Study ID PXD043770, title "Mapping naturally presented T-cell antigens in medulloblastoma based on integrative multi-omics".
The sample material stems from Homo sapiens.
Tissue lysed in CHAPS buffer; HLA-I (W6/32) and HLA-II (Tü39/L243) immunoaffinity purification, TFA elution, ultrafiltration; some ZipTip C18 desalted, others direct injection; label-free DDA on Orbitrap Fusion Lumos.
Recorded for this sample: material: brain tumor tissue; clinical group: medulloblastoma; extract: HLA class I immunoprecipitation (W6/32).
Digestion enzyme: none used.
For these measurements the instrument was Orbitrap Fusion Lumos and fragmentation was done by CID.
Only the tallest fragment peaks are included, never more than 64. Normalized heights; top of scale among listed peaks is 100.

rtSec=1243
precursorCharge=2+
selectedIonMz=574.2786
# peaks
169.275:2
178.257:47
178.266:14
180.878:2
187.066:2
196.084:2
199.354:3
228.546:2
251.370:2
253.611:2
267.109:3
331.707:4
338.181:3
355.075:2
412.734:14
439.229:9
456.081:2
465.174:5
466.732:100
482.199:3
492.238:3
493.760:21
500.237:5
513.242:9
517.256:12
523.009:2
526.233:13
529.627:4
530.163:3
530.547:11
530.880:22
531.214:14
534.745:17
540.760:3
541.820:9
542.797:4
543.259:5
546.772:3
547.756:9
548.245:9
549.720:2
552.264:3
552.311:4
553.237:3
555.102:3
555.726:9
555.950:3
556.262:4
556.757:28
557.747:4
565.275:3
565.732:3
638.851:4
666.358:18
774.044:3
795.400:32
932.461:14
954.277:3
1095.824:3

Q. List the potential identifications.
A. NTHENLTYR - 0.99

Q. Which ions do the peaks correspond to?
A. y2 = 338.181, y3 = 439.229, b4-NH3 = 465.174, y7 2+ = 466.732, b4 = 482.199, y8 2+ = 517.256, y4 = 552.311, prec-H2O 2+ = 565.275, y5 = 666.358, y6 = 795.400, y7 = 932.461